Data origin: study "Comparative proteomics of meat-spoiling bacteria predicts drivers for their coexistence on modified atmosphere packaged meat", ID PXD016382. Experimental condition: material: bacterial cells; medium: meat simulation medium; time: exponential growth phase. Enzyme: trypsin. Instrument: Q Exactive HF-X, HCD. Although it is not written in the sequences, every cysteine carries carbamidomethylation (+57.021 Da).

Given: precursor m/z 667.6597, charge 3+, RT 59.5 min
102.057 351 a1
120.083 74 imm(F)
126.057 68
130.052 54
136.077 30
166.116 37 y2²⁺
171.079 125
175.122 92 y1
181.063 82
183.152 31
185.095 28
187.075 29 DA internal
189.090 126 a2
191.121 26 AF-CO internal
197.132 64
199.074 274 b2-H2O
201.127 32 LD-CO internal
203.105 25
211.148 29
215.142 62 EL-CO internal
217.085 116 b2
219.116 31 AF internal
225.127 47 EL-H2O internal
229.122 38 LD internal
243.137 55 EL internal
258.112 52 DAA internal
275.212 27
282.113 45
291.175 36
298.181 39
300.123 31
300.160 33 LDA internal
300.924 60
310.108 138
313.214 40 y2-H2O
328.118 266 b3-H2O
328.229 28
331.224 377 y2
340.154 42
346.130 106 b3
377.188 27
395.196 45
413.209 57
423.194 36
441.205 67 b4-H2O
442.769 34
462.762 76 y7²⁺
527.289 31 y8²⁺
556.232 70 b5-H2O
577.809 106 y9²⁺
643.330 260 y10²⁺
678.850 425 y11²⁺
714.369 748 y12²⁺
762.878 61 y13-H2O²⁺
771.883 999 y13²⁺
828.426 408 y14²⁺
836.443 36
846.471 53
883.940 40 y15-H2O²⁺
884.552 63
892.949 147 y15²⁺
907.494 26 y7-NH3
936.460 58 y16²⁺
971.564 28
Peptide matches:
* ESELDAAMTEAFLFDRR	99%
Formula: C86H133N23O30S
Share of listed intensity explained: 81%
Cleavages seen: 12 of 16
Species: Brochothrix thermosphacta
Residues the ladder does not order: A11-D15